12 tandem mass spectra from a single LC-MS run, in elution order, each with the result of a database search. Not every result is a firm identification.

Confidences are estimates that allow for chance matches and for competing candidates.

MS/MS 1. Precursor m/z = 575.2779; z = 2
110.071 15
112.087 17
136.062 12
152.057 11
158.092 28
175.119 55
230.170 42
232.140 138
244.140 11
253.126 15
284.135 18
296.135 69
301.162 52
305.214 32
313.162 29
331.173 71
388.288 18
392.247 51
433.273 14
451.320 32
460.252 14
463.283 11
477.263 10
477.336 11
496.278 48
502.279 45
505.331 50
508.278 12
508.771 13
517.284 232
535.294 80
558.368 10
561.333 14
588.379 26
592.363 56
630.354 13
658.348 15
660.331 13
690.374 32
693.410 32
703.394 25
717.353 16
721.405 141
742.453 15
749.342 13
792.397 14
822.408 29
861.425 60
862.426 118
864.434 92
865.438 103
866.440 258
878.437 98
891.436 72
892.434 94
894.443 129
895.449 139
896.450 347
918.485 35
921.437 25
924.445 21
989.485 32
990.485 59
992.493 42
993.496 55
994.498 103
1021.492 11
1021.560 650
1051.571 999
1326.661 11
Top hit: (+304.21)-SISESS(+79.97)R
Conf.: fair
Other contenders: (+304.21)-SISES(+79.97)SR - speculative
Fragment matches, assuming the first: 175.119 [y1+]; 392.247 [b1+]; 505.331 [b2+]; 592.363 [b3+]; 721.405 [b4+]; 158.092 [y1-NH3+]; 244.140 [y2-H3PO4+]; 331.173 [y3-H3PO4+]; 660.331 [y6-H3PO4+]; 703.394 [b4-H2O+]; 477.336 [a2+]; 693.410 [a4+]; 112.087 [immonium R-NH3]; 305.214 [tag ion]
Likely interfering peptide: (+304.21)-QGAEIDGR, charge 2, m/z 575.31; its peaks: 232.140 [y2+]; 460.252 [y4+]; 561.333 [b3+]; 690.374 [b4+]; 717.353 [y7+]; 918.485 [b6+]

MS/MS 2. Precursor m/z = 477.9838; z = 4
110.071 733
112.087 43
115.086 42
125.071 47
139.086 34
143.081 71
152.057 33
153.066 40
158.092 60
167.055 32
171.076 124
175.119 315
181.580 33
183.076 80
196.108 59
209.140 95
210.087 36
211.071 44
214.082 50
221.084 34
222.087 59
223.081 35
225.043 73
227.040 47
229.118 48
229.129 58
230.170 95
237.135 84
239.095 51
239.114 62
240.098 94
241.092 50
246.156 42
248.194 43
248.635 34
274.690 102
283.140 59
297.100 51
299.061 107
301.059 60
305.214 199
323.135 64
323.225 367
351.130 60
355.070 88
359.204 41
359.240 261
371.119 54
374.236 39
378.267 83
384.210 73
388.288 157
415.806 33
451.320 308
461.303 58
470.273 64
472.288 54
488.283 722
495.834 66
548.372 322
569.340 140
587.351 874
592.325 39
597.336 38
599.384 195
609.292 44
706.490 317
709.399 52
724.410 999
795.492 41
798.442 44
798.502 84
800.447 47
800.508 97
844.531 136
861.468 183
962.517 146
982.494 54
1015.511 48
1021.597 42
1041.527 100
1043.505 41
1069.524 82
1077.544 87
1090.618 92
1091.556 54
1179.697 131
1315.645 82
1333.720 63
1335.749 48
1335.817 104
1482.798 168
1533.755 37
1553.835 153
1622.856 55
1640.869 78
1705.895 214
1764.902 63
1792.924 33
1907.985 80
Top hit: (+304.21)-S(+79.97)TSATDTHHVELAR
Conf.: tentative
Other contenders: (+304.21)-STS(+79.97)ATDTHHVELAR - speculative; (+304.21)-ST(+79.97)SATDTHHVELAR - speculative; (+304.21)-STSAT(+79.97)DTHHVELAR - speculative
Fragment matches, assuming the first: 175.119 [y1+]; 246.156 [y2+]; 359.240 [y3+]; 488.283 [y4+]; 587.351 [y5+]; 724.410 [y6+]; 861.468 [y7+]; 962.517 [y8+]; 1077.544 [y9+]; 158.092 [y1-NH3+]; 229.129 [y2-NH3+]; 470.273 [y4-H2O+]; 569.340 [y5-H2O+]; 110.071 [immonium H]; 112.087 [immonium R-NH3]; 305.214 [tag ion]

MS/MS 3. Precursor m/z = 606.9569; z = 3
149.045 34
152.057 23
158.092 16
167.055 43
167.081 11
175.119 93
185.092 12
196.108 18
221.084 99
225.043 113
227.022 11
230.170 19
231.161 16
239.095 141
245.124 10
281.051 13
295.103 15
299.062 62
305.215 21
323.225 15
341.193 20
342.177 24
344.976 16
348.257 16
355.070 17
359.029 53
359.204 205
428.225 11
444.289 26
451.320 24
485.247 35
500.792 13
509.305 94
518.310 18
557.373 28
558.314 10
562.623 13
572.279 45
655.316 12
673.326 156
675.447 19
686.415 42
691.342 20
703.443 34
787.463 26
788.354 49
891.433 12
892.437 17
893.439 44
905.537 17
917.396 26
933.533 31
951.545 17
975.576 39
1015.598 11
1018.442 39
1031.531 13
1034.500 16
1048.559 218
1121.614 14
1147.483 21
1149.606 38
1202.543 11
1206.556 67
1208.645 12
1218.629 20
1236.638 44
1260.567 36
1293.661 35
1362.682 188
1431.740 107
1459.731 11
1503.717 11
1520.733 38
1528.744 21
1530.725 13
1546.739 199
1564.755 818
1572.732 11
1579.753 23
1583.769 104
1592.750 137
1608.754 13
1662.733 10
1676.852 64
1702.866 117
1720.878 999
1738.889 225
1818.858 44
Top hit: (+304.21)-RLETEDTSGS(+79.97)PSR
Conf.: firm
Fragment matches: 175.119 [y1+]; 359.204 [y3+]; 231.161 [b1++]; 703.443 [b3+]; 933.533 [b5+]; 1048.559 [b6+]; 1149.606 [b7+]; 1236.638 [b8+]; 1293.661 [b9+]; 158.092 [y1-NH3+]; 245.124 [y2-NH3+]; 341.193 [y3-H2O+]; 342.177 [y3-NH3+]; 428.225 [y4-H3PO4+]; 485.247 [y5-H3PO4+]; 572.279 [y6-H3PO4+]; 673.326 [y7-H3PO4+]; 788.354 [y8-H3PO4+]; 917.396 [y9-H3PO4+]; 1018.442 [y10-H3PO4+]; 1147.483 [y11-H3PO4+]; 1260.567 [y12-H3PO4+]; 557.373 [b2-NH3+]; 686.415 [b3-NH3+]; 787.463 [b4-NH3+]; 1031.531 [b6-NH3+]; 1218.629 [b8-H2O+]; 1362.682 [b10-H3PO4+]; 1459.731 [b11-H3PO4+]; 675.447 [a3+]; 905.537 [a5+]; 1121.614 [a7+]; 1208.645 [a8+]; 1818.858 [precursor+]; 305.215 [tag ion]

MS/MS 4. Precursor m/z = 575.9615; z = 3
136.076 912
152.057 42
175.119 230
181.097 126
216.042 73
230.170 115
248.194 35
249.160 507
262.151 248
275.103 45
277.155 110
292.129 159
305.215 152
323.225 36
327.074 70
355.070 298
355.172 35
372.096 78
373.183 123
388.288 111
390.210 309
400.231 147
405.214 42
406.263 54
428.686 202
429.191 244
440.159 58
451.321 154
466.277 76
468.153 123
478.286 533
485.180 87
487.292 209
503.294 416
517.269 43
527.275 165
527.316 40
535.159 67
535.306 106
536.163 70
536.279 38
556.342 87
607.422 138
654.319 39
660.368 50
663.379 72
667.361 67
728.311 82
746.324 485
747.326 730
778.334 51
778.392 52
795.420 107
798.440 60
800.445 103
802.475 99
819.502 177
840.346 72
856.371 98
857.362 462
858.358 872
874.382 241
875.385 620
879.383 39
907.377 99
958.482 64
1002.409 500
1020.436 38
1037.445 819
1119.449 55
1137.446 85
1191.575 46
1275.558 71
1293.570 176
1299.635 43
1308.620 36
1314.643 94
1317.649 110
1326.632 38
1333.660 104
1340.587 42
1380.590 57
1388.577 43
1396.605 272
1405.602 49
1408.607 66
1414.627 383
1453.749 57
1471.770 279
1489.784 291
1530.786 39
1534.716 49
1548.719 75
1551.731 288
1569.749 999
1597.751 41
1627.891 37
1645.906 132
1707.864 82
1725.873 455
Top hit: (+304.21)-TEY(+79.97)EPDRK(+304.21)
Conf.: good
Fragment matches: 451.321 [y1+]; 607.422 [y2+]; 819.502 [y4+]; 1191.575 [y6+]; 406.263 [b1+]; 535.306 [b2+]; 778.334 [b3+]; 907.377 [b4+]; 1119.449 [b6+]; 1275.558 [b7+]; 802.475 [y4-NH3+]; 879.383 [a4+]; 1725.873 [precursor+]; 136.076 [immonium Y]; 216.042 [immonium Y(ph)]; 305.215 [tag ion]

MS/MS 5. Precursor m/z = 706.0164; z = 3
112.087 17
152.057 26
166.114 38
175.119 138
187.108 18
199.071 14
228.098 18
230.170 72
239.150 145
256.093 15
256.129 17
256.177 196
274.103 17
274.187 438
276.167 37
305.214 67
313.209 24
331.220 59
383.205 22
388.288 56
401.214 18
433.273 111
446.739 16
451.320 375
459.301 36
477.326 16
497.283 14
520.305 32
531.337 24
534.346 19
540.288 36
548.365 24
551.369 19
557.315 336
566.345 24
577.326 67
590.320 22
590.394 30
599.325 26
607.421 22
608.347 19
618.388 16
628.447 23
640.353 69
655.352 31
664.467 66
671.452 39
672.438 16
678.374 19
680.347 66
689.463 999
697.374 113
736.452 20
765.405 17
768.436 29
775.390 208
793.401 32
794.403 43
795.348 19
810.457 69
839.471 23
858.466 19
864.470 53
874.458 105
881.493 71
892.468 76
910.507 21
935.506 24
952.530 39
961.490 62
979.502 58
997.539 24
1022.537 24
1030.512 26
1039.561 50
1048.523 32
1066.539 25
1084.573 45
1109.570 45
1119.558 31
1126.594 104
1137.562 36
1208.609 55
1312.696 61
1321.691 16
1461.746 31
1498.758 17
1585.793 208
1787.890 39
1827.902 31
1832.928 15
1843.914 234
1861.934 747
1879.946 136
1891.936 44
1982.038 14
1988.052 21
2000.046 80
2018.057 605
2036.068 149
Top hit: (+304.21)-QSGESVSSAALGT(+79.97)PERR
Conf.: firm
Fragment matches: 175.119 [y1+]; 331.220 [y2+]; 166.114 [y2++]; 557.315 [y4+]; 795.348 [y6+]; 433.273 [b1+]; 520.305 [b2+]; 577.326 [b3+]; 793.401 [b5+]; 892.468 [b6+]; 979.502 [b7+]; 1066.539 [b8+]; 1137.562 [b9+]; 1208.609 [b10+]; 1321.691 [b11+]; 313.209 [y2-H2O+]; 540.288 [y4-NH3+]; 640.353 [y5-H3PO4+]; 697.374 [y6-H3PO4+]; 810.457 [y7-H3PO4+]; 881.493 [y8-H3PO4+]; 952.530 [y9-H3PO4+]; 1039.561 [y10-H3PO4+]; 1126.594 [y11-H3PO4+]; 1312.696 [y13-H3PO4+]; 1498.758 [y15-H3PO4+]; 1585.793 [y16-H3PO4+]; 775.390 [b5-H2O+]; 874.458 [b6-H2O+]; 961.490 [b7-H2O+]; 1048.523 [b8-H2O+]; 1119.558 [b9-H2O+]; 1461.746 [b13-H3PO4+]; 765.405 [a5+]; 864.470 [a6+]; 1109.570 [a9+]; 256.093 [internal SGE-H2O]; 274.103 [internal SGE]; 383.205 [internal PER]; 112.087 [immonium R-NH3]; 305.214 [tag ion]

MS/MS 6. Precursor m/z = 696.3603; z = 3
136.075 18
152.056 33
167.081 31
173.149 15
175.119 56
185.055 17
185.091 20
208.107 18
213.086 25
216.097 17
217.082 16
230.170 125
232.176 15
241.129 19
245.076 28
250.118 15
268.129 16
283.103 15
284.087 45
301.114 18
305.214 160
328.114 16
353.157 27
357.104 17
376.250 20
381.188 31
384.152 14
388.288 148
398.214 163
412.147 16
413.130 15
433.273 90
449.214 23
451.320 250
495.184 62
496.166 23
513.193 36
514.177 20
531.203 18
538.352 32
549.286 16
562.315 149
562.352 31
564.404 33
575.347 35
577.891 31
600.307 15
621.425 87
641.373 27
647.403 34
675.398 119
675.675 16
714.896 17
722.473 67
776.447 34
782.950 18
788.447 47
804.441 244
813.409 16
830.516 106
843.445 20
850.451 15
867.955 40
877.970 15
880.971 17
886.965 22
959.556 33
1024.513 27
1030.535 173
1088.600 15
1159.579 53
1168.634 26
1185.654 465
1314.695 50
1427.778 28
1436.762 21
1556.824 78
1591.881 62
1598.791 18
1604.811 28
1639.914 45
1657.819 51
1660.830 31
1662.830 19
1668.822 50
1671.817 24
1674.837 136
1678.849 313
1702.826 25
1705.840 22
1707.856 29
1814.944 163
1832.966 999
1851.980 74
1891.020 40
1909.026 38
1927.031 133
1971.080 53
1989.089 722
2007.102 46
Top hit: (+304.21)-QELEPEEK(+304.21)PGS(+79.97)R
Conf.: firm
Fragment matches: 175.119 [y1+]; 433.273 [b1+]; 562.315 [b2+]; 675.398 [b3+]; 804.441 [b4+]; 1030.535 [b6+]; 1159.579 [b7+]; 1591.881 [b8+]; 398.214 [y4-H3PO4+]; 830.516 [y5-H3PO4+]; 959.556 [y6-H3PO4+]; 1088.600 [y7-H3PO4+]; 1185.654 [y8-H3PO4+]; 1314.695 [y9-H3PO4+]; 1427.778 [y10-H3PO4+]; 1556.824 [y11-H3PO4+]; 647.403 [a3+]; 776.447 [a4+]; 788.447 [internal PEEK(+304.21)]; 305.214 [tag ion]

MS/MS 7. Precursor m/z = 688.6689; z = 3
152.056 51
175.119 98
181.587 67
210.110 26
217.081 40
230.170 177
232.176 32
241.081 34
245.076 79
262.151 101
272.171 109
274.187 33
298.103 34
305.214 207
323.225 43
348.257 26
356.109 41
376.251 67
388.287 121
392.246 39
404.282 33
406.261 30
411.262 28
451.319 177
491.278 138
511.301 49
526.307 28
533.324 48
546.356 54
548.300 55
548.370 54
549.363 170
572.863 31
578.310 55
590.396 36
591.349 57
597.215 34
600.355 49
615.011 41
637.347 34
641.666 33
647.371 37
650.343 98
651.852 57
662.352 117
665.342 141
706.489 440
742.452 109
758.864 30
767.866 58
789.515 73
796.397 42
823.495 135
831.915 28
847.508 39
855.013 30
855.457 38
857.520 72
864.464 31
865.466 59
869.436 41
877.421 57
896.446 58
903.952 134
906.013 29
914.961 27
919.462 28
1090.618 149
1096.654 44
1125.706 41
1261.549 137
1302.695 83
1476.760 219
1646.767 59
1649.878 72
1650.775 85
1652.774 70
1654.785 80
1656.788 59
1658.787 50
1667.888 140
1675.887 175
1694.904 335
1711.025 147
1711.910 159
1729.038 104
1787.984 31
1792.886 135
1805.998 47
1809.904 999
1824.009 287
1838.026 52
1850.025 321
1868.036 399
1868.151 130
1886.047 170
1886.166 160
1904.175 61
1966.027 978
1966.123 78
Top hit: (+304.21)-SS(+79.97)SVTS(+79.97)IDK(+304.21)ESR
Conf.: speculative
Other contenders: (+304.21)-SS(+79.97)SVT(+79.97)SIDK(+304.21)ESR - speculative; (+304.21)-SSS(+79.97)VTS(+79.97)IDK(+304.21)ESR - speculative; (+304.21)-SSS(+79.97)VT(+79.97)SIDK(+304.21)ESR - speculative
Fragment matches, assuming the first: 175.119 [y1+]; 262.151 [y2+]; 823.495 [y4+]; 526.307 [y6++]; 392.246 [b1+]; 548.300 [b3-H3PO4+]; 647.371 [b4-H3PO4+]; 1656.788 [b9-NH3+]; 896.446 [b11-H3PO4++]; 305.214 [tag ion]

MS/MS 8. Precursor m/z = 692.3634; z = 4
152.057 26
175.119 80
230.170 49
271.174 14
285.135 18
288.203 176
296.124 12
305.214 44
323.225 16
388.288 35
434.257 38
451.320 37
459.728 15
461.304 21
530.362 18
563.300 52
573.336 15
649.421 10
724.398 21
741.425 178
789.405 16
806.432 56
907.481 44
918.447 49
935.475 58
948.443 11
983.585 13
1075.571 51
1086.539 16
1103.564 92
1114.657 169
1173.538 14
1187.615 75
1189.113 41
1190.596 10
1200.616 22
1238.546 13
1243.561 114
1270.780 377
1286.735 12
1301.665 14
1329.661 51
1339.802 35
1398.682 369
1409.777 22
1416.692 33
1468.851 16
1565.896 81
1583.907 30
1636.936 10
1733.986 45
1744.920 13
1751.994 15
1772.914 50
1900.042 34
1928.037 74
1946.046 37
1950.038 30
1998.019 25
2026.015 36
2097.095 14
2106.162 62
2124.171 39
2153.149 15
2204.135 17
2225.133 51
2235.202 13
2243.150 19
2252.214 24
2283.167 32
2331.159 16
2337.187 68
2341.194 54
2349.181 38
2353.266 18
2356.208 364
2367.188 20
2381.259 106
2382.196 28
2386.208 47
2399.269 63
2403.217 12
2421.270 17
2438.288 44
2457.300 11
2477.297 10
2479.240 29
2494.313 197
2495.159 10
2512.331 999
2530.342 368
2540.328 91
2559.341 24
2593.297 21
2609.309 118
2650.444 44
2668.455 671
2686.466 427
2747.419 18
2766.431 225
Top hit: (+304.21)-EESREPAPES(+79.97)PK(+304.21)PAGVEIR
Conf.: firm
Fragment matches: 175.119 [y1+]; 288.203 [y2+]; 573.336 [y5+]; 741.425 [y7+]; 1270.780 [y9+]; 2204.135 [y17+]; 434.257 [b1+]; 563.300 [b2+]; 806.432 [b4+]; 935.475 [b5+]; 1103.564 [b7+]; 1200.616 [b8+]; 1329.661 [b9+]; 2026.015 [b12+]; 2479.240 [b17+]; 271.174 [y2-NH3+]; 724.398 [y7-NH3+]; 1339.802 [y10-H3PO4+]; 1468.851 [y11-H3PO4+]; 1565.896 [y12-H3PO4+]; 1636.936 [y13-H3PO4+]; 1733.986 [y14-H3PO4+]; 907.481 [y14-H2O++]; 2106.162 [y17-H3PO4+]; 2235.202 [y18-H3PO4+]; 789.405 [b4-NH3+]; 918.447 [b5-NH3+]; 459.728 [b5-NH3++]; 1086.539 [b7-NH3+]; 1398.682 [b10-H3PO4+]; 1928.037 [b12-H3PO4+]; 2153.149 [b15-H3PO4+]; 2252.214 [b16-H3PO4+]; 2381.259 [b17-H3PO4+]; 1075.571 [a7+]; 1301.665 [a9+]; 1998.019 [a12+]; 2766.431 [precursor+]; 305.214 [tag ion]

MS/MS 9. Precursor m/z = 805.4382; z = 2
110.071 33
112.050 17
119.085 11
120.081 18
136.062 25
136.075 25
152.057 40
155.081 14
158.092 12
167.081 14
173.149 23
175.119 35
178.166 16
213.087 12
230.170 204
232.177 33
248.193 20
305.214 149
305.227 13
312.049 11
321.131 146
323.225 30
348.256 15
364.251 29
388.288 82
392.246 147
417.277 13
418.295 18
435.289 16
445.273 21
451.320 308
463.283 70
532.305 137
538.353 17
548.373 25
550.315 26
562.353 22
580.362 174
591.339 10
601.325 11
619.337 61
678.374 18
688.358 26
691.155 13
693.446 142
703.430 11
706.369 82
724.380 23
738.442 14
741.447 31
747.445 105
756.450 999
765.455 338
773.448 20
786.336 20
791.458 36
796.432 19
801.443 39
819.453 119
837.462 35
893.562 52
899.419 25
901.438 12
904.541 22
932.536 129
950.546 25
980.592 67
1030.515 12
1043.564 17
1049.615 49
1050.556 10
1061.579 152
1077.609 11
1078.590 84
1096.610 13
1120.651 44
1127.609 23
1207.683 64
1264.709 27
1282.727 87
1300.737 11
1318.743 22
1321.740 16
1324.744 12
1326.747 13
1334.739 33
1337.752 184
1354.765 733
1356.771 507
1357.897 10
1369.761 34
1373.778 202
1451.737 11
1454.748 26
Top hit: (+304.21)-SAS(+79.97)SSLLEK(+304.21)
Conf.: fair
Other contenders: (+304.21)-SASS(+79.97)SLLEK(+304.21) - speculative
Fragment matches, assuming the first: 451.320 [y1+]; 580.362 [y2+]; 693.446 [y3+]; 893.562 [y5+]; 980.592 [y6+]; 392.246 [b1+]; 463.283 [b2+]; 1030.515 [b7+]; 562.353 [y2-H2O+]; 1049.615 [y7-H3PO4+]; 1120.651 [y8-H3PO4+]; 445.273 [b2-H2O+]; 532.305 [b3-H3PO4+]; 619.337 [b4-H3PO4+]; 706.369 [b5-H3PO4+]; 786.336 [b5-H2O+]; 819.453 [b6-H3PO4+]; 899.419 [b6-H2O+]; 932.536 [b7-H3PO4+]; 1061.579 [b8-H3PO4+]; 364.251 [a1+]; 435.289 [a2+]; 756.450 [precursor-H3PO4++]; 796.432 [precursor-H2O++]; 305.214 [tag ion]

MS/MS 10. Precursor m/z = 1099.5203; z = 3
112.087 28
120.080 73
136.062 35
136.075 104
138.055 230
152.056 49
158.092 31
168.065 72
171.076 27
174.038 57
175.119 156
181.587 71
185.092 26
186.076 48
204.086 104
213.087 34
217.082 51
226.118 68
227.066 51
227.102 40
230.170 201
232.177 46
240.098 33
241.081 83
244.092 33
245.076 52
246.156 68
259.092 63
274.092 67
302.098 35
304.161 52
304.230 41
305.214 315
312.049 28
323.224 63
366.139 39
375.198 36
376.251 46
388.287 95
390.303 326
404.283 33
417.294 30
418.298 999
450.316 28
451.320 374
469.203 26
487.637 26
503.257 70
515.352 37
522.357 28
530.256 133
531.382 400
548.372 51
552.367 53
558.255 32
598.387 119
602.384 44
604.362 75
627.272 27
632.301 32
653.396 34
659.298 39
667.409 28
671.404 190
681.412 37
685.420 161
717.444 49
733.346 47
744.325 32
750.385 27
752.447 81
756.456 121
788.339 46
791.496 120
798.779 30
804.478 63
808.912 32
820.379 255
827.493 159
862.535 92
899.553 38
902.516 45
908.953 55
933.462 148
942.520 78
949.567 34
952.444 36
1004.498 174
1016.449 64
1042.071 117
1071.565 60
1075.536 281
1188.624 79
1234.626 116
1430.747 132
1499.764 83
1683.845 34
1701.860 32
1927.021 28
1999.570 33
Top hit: (+304.21)-ILPYAST(+79.97)SSEGSNSTDNIAALSTEQEAR
Conf.: speculative
Other contenders: (+304.21)-ILPYASTS(+79.97)SEGSNSTDNIAALSTEQEAR - speculative; (+304.21)-ILPYASTSSEGSNST(+79.97)DNIAALSTEQEAR - speculative; (+304.21)-ILPYASTSSEGS(+79.97)NSTDNIAALSTEQEAR - speculative
Fragment matches, assuming the first: 175.119 [y1+]; 246.156 [y2+]; 375.198 [y3+]; 503.257 [y4+]; 632.301 [y5+]; 733.346 [y6+]; 820.379 [y7+]; 933.462 [y8+]; 1004.498 [y9+]; 1075.536 [y10+]; 1188.624 [y11+]; 418.298 [b1+]; 531.382 [b2+]; 791.496 [b4+]; 862.535 [b5+]; 949.567 [b6+]; 158.092 [y1-NH3+]; 390.303 [a1+]; 112.087 [immonium R-NH3]; 136.075 [immonium Y]; 305.214 [tag ion]

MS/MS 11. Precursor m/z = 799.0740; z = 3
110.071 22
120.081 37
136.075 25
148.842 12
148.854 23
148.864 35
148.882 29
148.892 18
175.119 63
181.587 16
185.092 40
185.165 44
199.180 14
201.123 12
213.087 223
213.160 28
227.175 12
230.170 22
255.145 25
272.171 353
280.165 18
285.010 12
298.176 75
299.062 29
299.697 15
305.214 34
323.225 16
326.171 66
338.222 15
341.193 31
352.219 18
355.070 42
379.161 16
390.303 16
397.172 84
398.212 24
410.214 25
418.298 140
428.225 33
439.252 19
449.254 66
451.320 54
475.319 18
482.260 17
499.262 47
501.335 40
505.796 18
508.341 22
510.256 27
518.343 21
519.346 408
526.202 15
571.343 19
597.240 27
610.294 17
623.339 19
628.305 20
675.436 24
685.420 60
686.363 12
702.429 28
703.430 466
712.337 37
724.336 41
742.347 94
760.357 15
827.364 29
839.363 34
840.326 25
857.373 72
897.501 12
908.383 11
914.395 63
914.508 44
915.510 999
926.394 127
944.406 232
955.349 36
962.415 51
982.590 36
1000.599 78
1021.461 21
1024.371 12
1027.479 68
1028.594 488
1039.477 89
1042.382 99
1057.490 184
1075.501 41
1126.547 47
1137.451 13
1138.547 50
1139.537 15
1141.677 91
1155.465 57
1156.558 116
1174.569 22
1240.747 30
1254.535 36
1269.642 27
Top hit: (+304.21)-LTPSPDIIVLSDNEASS(+79.97)PR
Conf.: good
Fragment matches: 175.119 [y1+]; 272.171 [y2+]; 526.202 [y4+]; 597.240 [y5+]; 840.326 [y7+]; 955.349 [y8+]; 1042.382 [y9+]; 1155.465 [y10+]; 1254.535 [y11+]; 418.298 [b1+]; 519.346 [b2+]; 703.430 [b4+]; 915.510 [b6+]; 1028.594 [b7+]; 1141.677 [b8+]; 1240.747 [b9+]; 255.145 [y2-NH3+]; 341.193 [y3-H3PO4+]; 428.225 [y4-H3PO4+]; 499.262 [y5-H3PO4+]; 628.305 [y6-H3PO4+]; 742.347 [y7-H3PO4+]; 857.373 [y8-H3PO4+]; 944.406 [y9-H3PO4+]; 1024.371 [y9-H2O+]; 1057.490 [y10-H3PO4+]; 1137.451 [y10-H2O+]; 1156.558 [y11-H3PO4+]; 1269.642 [y12-H3PO4+]; 501.335 [b2-H2O+]; 685.420 [b4-H2O+]; 897.501 [b6-H2O+]; 390.303 [a1+]; 675.436 [a4+]; 1000.599 [a7+]; 185.092 [internal PS]; 185.165 [internal IV-CO]; 199.180 [internal II-CO]; 201.123 [internal LS]; 213.087 [internal PD]; 213.160 [internal IV]; 227.175 [internal II]; 326.171 [internal PDI]; 397.172 [internal PSPD]; 439.252 [internal PDII]; 510.256 [internal PSPDI]; 623.339 [internal PSPDII]; 305.214 [tag ion]

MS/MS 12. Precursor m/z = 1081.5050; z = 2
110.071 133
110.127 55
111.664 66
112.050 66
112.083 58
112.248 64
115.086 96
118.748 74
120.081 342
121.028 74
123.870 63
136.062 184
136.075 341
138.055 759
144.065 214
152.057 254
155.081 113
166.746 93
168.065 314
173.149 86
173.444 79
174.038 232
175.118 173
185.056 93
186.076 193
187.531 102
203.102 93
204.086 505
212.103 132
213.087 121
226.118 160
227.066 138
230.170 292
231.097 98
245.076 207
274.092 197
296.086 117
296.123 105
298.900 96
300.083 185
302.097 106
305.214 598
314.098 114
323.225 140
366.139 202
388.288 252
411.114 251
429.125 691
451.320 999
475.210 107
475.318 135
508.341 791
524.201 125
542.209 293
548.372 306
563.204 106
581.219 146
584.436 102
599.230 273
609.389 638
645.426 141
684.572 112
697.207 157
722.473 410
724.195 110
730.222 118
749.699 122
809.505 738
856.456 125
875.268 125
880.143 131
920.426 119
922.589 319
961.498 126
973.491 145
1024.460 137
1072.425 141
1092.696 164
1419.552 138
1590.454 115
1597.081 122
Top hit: (+42.01)-SDS(+79.97)DLGEDEGLLSLTGK(+304.21)
Conf.: fair
Other contenders: (+42.01)-S(+79.97)DSDLGEDEGLLSLTGK(+304.21) - speculative
Fragment matches, assuming the first: 451.320 [y1+]; 508.341 [y2+]; 609.389 [y3+]; 722.473 [y4+]; 809.505 [y5+]; 922.589 [y6+]; 1092.696 [y8+]; 245.076 [b2+]; 697.207 [b6+]; 227.066 [b2-H2O+]; 314.098 [b3-H3PO4+]; 429.125 [b4-H3PO4+]; 542.209 [b5-H3PO4+]; 599.230 [b6-H3PO4+]; 302.097 [internal GED]; 305.214 [tag ion]

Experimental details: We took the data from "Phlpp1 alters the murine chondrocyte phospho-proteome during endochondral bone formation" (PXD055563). Organism of origin: Mus musculus. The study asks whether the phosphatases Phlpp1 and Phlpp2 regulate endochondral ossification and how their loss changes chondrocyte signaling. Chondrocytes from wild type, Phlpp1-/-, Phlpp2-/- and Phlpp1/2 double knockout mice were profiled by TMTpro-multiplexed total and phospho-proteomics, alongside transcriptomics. Experimental condition: material: chondrocytes; extract: phosphopeptide enriched (Fe-NTA); fraction: 10. Proteolysis was carried out with trypsin. The data come from Orbitrap Fusion Lumos.